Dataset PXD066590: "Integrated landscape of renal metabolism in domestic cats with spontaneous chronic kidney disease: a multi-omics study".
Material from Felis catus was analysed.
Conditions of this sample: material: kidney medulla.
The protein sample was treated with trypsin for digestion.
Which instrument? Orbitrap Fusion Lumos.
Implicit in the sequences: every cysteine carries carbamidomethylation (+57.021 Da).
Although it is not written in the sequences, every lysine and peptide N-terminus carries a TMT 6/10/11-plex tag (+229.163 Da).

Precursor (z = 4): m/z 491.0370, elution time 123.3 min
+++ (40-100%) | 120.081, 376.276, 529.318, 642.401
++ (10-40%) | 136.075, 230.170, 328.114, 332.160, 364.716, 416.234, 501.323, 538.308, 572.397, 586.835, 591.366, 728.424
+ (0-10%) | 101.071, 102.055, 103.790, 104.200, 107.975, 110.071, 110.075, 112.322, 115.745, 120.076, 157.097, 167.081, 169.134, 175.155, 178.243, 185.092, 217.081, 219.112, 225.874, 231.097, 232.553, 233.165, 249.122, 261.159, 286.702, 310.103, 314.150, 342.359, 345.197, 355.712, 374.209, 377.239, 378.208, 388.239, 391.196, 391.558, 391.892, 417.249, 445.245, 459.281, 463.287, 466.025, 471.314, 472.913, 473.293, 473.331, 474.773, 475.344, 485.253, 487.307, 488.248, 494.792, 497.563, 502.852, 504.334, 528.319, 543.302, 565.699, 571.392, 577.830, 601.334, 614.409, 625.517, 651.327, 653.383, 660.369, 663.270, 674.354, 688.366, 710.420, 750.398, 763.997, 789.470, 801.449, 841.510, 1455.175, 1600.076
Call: DALLFPSFIHSQK [50%]; or DAILFPSFIHSQK [50%]
Neutral mass: 1960.119 Da
Ion assignments for the first candidate: 101.071 is imm Q; 110.071 is imm H; 120.081 is imm F; 157.097 is internal-PS-CO; 167.081 is internal-PS-H2O; 185.092 is internal-PS; 230.170 is whole tag; 233.165 is internal-LF-CO; 261.159 is internal-LF; 314.150 is internal-FPS-H2O; 332.160 is internal-FPS; 345.197 is b1; 355.712 is y4-H2O 2+; 364.716 is y4 2+; 376.276 is y1; 388.239 is a2; 391.558 is y8 3+; 391.892 is y8 3+ M+1; 416.234 is b2; 445.245 is internal-LFPS; 485.253 is internal-SFIH; 487.307 is y2-NH3; 494.792 is y6 2+; 501.323 is a3; 504.334 is y2; 529.318 is b3; 538.308 is y7 2+; 577.830 is y8-H2O 2+; 586.835 is y8 2+; 591.366 is y3; 614.409 is a4; 642.401 is b4; 660.369 is y9 2+; 710.420 is y4-H2O; 728.424 is y4; 789.470 is b5; 841.510 is y5